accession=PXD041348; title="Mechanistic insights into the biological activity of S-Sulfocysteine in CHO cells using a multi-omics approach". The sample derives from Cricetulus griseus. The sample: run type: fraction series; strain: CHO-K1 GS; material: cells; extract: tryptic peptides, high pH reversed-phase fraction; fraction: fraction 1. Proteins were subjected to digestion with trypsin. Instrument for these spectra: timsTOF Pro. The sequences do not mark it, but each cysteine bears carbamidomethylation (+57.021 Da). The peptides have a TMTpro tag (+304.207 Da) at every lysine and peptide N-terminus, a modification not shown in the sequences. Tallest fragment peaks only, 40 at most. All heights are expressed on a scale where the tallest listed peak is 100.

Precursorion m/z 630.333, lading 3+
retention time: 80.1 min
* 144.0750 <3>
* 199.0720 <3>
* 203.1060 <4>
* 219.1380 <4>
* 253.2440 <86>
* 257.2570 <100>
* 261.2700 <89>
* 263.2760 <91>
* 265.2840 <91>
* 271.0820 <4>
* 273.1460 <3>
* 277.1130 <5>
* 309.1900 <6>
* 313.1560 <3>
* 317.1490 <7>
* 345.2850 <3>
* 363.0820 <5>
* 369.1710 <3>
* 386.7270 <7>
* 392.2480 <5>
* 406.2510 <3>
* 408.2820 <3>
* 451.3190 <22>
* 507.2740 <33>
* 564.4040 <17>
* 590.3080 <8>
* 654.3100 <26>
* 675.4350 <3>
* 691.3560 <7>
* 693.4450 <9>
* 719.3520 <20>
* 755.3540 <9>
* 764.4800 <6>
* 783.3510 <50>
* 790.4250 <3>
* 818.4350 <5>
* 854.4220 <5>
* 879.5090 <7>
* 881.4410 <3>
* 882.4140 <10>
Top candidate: SDM[+15.9949]EVQDAELK
Probability: 0.99
Other possibilities: -
Modified residues: oxidation on M3
Molecular formula: C67[13C]14H135N15[15N]4O29S
Calculated mass: 1887.9745 Da
Intensity explained: 30%
Bond coverage: 10 of 10
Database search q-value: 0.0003
Taxon: Cricetulus griseus
Observed mass: 1887.977 Da
Order taken from the database: none
Ions assigned: [(392.2480, "b1"), (451.3190, "y1"), (507.2740, "b2"), (564.4040, "y2"), (590.3080, "b3-CH4SO"), (654.3100, "b3"), (675.4350, "y3-H2O"), (693.4450, "y3"), (719.3520, "b4-CH4SO"), (755.3540, "a4"), (764.4800, "y4"), (783.3510, "b4"), (854.4220, "a5"), (879.5090, "y5"), (882.4140, "b5")]